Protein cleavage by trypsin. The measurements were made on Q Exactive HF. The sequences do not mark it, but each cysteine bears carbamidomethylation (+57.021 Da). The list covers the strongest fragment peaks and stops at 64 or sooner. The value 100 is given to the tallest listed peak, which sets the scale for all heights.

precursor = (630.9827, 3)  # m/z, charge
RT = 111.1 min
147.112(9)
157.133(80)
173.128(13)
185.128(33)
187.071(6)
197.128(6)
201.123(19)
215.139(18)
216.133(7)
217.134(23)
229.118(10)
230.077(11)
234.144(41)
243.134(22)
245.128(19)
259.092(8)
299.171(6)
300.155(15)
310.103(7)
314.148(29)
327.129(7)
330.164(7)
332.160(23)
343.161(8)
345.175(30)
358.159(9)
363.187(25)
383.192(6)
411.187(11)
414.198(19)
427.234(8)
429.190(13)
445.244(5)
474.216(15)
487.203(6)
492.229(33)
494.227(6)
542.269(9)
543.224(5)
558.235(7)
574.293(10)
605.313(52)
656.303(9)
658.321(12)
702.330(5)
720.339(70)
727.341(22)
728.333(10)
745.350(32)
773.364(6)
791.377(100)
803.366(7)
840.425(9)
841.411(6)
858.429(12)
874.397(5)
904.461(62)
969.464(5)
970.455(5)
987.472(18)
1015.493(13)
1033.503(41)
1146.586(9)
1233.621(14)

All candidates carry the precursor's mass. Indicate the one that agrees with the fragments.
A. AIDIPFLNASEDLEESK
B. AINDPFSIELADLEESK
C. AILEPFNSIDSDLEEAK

Option B, AINDPFSIELADLEESK.

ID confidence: near certain, 99%
Fragment ions:
mz,ion
147.11,y1
157.13,a2
173.13,int SI-CO
185.13,b2
187.07,int AD
201.12,int SI
215.14,int IE-CO
216.13,y2-H2O
217.13,int PF-CO
229.12,int DL
230.08,int ND
234.14,y2
243.13,int IE
245.13,int PF
259.09,int EE
299.17,b3
300.16,int LAD
314.15,int PFS-H2O
327.13,int NDP
330.16,int SIE
332.16,int PFS
343.16,int IND
345.18,y3-H2O
358.16,int DLE
363.19,y3
414.20,b4
445.24,int PFSI
474.22,y4-H2O
487.20,int DLEE
492.23,y4
494.23,b5-NH3
605.31,y5
658.32,b6
702.33,y6-H2O
720.34,y6
727.34,b7-H2O
745.35,b7
773.36,y7-H2O
791.38,y7
840.43,b8-H2O
841.41,b8-NH3
858.43,b8
904.46,y8
969.46,b9-H2O
970.46,b9-NH3
987.47,b9
1015.49,y9-H2O
1033.50,y9
1146.59,y10
1233.62,y11